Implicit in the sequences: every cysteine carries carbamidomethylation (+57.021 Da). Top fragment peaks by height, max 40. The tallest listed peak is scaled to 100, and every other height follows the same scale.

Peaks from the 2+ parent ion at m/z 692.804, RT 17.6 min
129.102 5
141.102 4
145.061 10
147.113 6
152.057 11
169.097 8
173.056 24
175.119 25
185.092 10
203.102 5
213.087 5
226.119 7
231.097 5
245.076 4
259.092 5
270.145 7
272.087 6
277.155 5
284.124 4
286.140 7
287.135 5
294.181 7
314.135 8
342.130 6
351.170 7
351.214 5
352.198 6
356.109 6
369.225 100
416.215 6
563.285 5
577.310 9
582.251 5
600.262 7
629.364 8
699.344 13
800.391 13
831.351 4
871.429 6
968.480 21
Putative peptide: [Carbamyl]-EEDPATGTGDPPR
Match probability: 99%
Next best: none
Chemical formula: C55H85N17O25; Calculated mass: 1383.5903 Da; Cleavages seen: 7 of 12; Organism: Homo sapiens; Residues whose order the peaks leave open: E2-D3, G7-D10
Peak identities:
129.102 5 ?
141.102 4 PA-CO internal
145.061 10 a1
147.113 6 ?
152.057 11 ?
169.097 8 PA internal
173.056 24 b1
175.119 25 y1
185.092 10 DP-CO internal
203.102 5 ?
213.087 5 DP internal
226.119 7 ?
231.097 5 ?
245.076 4 ED internal
259.092 5 ?
270.145 7 PAT internal
272.087 6 ?
277.155 5 ?
284.124 4 DPA internal
286.140 7 ?
287.135 5 ?
294.181 7 ?
314.135 8 ?
342.130 6 EDP internal
351.170 7 ?
351.214 5 y3-H2O
352.198 6 y3-NH3
356.109 6 ?
369.225 100 y3
416.215 6 ?
563.285 5 ?
577.310 9 ?
582.251 5 ?
600.262 7 ?
629.364 8 ?
699.344 13 y7
800.391 13 y8
831.351 4 ?
871.429 6 y9
968.480 21 y10

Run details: The sample was taken from Homo sapiens. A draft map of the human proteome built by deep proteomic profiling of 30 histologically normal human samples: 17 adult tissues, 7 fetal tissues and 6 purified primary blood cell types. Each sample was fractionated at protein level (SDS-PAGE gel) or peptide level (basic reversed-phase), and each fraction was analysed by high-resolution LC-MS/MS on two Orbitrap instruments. Sample conditions: clinical group: histologically normal; time: adult; material: monocytes; extract: basic reversed-phase peptide fractionation; method: basic reversed-phase fractionation, LTQ Orbitrap Elite; fraction: 17. Digested with trypsin. These are HCD spectra.